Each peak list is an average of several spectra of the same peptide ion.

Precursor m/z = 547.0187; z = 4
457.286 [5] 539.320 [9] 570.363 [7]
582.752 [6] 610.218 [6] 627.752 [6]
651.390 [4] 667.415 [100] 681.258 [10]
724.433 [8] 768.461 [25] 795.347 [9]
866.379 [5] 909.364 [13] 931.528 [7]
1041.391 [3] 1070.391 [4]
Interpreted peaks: y4 (457.286), y5 (570.363), y6 (667.415), y7 (768.461), y8 (931.528), b7 (795.347), b8 (866.379), b11++ (627.752), int. PDMHE (610.218), int. PDMHEA (681.258)
Leading candidate: GKPDMHEAIDC[Carbamidomethyl]YTPIRPGK
Chance of being right: 90%
PTMs: carbamidomethylation on C11
Formula: C94H149N27O29S2
Backbone bonds with an ion: 7 of 18

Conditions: The sample under study is from Zea mays. The experiment used CID for fragmentation.